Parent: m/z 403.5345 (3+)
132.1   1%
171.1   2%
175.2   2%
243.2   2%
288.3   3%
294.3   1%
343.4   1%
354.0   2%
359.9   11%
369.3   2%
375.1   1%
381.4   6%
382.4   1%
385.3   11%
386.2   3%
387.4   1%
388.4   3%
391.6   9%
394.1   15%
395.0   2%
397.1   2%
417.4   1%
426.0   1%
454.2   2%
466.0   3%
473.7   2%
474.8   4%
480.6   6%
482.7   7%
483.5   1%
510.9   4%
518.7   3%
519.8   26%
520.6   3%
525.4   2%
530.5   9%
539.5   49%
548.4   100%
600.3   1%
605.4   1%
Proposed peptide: IGSTLHSHDEL
Assignment confidence: 0.99
Other contenders: -
Theoretical neutral mass: 1207.5833 Da; Precursor error: -1.4 ppm; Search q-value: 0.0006; Organism: Magallana gigas; Neutral mass: 1207.582 Da; Stretches of unproven order: S3-D9
Labelled peaks: 171.1 is b2, 359.9 is b10(3+) or y10-H2O(3+), 454.2 is b5-H2O, 474.8 is b9(2+), 510.9 is y9-H2O(2+), 519.8 is y9(2+), 530.5 is b10-H2O(2+), 539.5 is b10(2+), 548.4 is y10(2+)

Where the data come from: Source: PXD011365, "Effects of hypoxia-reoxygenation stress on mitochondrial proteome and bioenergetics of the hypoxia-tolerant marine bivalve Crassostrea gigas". The sample material stems from Magallana gigas. Recorded for this sample: material: gill mitochondria. The protein sample was treated with trypsin for digestion. The fragmentation method was CID. Fragments were measured at unit resolution, so match them within 0.5 m/z.